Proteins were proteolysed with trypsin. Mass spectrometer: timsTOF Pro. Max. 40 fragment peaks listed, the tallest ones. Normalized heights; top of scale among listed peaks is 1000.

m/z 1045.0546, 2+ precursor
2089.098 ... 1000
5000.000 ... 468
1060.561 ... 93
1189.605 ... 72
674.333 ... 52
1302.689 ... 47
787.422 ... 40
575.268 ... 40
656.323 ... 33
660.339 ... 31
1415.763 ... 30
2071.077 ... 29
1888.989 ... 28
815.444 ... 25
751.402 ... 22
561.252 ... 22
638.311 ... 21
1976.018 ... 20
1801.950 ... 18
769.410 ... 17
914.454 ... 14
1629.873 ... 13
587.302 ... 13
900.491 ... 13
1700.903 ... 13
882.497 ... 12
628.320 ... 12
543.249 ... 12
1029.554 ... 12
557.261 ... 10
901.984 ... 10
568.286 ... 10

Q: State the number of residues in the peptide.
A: A total of 19 residues.

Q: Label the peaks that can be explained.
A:
| m/z | ion |
|---|---|
| 2089.098 | precursor |
| 1060.561 | y9 |
| 1189.605 | y10 |
| 674.333 | b7 |
| 1302.689 | y11 |
| 787.422 | b8 |
| 575.268 | b6 |
| 656.323 | b7-H2O |
| 660.339 | y6 |
| 1415.763 | y12 |
| 1888.989 | y17 |
| 815.444 | y14²⁺ |
| 1976.018 | y18 |
| 1801.950 | y16 |
| 769.410 | b8-H2O |
| 1629.873 | y14 |
| 1700.903 | y15 |
| 882.497 | b9-H2O |
| 1029.554 | b10 |
| 557.261 | b6-H2O |

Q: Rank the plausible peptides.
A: LSSTADVLIEPFRPGVMEK
Chance of being right: 0.99
Other possibilities: -

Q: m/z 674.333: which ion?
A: m/z 674.333 corresponds to b7, i.e. the first 7 residues (LSSTADV), charge 1+.